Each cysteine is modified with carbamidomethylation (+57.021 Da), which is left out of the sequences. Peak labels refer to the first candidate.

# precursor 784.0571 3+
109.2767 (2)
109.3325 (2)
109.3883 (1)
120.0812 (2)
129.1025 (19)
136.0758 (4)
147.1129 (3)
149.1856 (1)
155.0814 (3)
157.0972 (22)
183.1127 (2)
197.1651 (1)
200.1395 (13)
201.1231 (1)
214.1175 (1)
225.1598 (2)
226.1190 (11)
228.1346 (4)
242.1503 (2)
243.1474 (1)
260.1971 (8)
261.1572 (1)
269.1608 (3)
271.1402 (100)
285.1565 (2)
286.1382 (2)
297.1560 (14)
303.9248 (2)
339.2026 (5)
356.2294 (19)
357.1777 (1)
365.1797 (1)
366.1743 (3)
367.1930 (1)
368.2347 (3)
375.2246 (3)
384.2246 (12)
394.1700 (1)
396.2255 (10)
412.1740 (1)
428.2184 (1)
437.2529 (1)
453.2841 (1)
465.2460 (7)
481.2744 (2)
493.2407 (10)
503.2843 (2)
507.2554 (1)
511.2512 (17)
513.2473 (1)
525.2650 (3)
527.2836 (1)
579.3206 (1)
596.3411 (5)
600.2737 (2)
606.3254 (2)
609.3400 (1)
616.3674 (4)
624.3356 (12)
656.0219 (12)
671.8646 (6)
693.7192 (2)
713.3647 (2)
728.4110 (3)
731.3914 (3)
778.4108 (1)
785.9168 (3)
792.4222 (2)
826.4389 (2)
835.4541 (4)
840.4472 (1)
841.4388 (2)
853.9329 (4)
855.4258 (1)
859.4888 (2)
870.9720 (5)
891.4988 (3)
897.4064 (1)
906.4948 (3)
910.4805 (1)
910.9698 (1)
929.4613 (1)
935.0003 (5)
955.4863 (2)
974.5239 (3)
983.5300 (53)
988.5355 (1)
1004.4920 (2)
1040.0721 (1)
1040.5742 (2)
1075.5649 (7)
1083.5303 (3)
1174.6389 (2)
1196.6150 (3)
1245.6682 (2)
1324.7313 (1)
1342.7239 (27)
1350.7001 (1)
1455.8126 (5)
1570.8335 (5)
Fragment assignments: 147.1129 = y1; 261.1572 = y2; 513.2473 = y4; 600.2737 = y5; 713.3647 = y6; 357.1777 = y6²⁺; 826.4389 = y7; 955.4863 = y8; 855.4258 = y14²⁺; 841.4388 = b8; 1004.4920 = b9; 129.1025 = y1-H2O; 243.1474 = y2-H2O; 136.0758 = immonium Y
Peptide candidates:
1. GRWPGSSLYYEVEILSHDNK 0.90
Modified residues: none
Formula: C106H156N28O33
Matched intensity: 8%
Bond coverage: 10 of 19
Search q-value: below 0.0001
Protein match: Delta(14)-sterol reductase LBR (Lbr, Q3U9G9)
Position in protein: 14-33
Species: Mus musculus
Neutral mass: 2349.149 Da
Order not fixed by the main ion series: G1-S6, S7-L8, Y10-V12, H17-D18

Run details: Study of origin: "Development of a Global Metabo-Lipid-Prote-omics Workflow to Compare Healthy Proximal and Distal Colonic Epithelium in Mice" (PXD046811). The sample was obtained from Mus musculus. Conditions of this sample: genotype: wild type; health: healthy. For digestion, trypsin was used. The mass spectrometer used was Q Exactive HF-X, with HCD as the fragmentation method.